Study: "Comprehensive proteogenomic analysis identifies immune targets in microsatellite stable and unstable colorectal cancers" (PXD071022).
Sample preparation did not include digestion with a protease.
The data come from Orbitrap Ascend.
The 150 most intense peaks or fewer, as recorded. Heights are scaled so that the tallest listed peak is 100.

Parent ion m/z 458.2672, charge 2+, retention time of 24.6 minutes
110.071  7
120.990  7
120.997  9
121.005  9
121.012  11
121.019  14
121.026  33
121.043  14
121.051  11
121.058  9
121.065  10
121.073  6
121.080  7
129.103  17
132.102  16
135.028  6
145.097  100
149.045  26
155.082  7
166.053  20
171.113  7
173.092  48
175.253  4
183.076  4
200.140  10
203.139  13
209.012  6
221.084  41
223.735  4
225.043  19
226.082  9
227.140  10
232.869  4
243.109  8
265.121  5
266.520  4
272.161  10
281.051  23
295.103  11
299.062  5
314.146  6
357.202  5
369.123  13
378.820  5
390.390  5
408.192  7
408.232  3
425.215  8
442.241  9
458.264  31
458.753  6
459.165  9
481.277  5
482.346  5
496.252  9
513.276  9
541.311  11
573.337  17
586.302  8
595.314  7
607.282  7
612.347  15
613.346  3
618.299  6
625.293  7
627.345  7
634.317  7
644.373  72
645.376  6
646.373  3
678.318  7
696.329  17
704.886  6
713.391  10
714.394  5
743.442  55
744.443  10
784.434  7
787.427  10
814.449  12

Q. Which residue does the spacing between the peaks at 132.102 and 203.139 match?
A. For a gap of 71.037, the match is alanine (A), with residue mass 71.037.

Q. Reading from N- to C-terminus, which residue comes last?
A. Leucine or isoleucine [L/I].

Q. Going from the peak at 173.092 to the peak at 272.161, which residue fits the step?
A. The two peaks differ by 99.069; this matches valine (V), residue mass 99.068.

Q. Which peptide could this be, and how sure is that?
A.
- TAVAKNQAL	very high

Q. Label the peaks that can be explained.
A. a2 at 145.097, y6 at 644.373, y7 at 743.442, b2 at 173.092, parent²⁺ at 458.264, y5 at 573.337, y1 at 132.102, y2 at 203.139, b3 at 272.161, b7 at 713.391, y7 iso1 at 744.443, internal-AKNQ at 442.241, y6-NH3 at 627.345, b8 at 784.434, b2-H2O at 155.082, internal-NQA at 314.146, y6 iso1 at 645.376, b7 iso1 at 714.394, b7²⁺ at 357.202

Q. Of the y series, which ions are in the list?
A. y1, y2, y5, y6 and y7.